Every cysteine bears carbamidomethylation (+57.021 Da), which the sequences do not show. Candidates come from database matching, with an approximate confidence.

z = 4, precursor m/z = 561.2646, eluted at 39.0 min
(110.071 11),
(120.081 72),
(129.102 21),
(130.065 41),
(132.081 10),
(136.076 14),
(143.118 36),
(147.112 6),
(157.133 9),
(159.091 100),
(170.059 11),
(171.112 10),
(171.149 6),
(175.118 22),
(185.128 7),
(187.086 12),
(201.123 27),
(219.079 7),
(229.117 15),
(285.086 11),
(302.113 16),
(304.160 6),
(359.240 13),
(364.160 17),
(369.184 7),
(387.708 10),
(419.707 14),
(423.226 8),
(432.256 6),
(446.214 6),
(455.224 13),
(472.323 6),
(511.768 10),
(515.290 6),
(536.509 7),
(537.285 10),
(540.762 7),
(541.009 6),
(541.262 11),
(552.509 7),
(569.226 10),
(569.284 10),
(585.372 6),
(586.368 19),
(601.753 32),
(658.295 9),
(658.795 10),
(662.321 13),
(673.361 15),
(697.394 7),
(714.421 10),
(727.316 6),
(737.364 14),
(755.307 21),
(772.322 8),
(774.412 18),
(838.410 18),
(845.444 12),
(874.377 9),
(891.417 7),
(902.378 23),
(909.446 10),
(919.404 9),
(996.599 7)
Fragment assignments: 120.081 [imm. F]; 157.133 [internal LA-28]; 159.091 [imm. W]; 175.118 [y1]; 185.128 [internal LA]; 201.123 [internal DL-28]; 229.117 [internal DL]; 302.113 [internal WD]; 304.160 [y2]; 369.184 [y6^2]; 387.708 [y7-64^2]; 419.707 [y7^2]; 423.226 [y8-64^2]; 432.256 [y3]; 455.224 [y8^2]; 511.768 [y9^2]; 515.290 [y4-64]; 537.285 [y10-64^2]; 569.226 [b5-17]; 569.284 [y10^2]; 601.753 [b9-18^2]; 658.295 [b10-18^2]; 658.795 [b10-17^2]; 662.321 [y11^2]; 673.361 [y6-64]; 737.364 [y6]; 755.307 [b6-17]; 774.412 [y7-64]; 838.410 [y7]; 845.444 [y8-64]; 902.378 [b7-17]; 909.446 [y8]; 919.404 [b7]
Potential peptides:
1. QGDREWFWDLATGTM[Oxidation]KER [99%]
PTMs: oxidation on M15
Calculated mass: 2241.0273 Da
Species: Homo sapiens
Residues the ladder does not order: Q1-F7, G13-M15

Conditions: Sample source (organism): Homo sapiens. Which fragmentation method? HCD.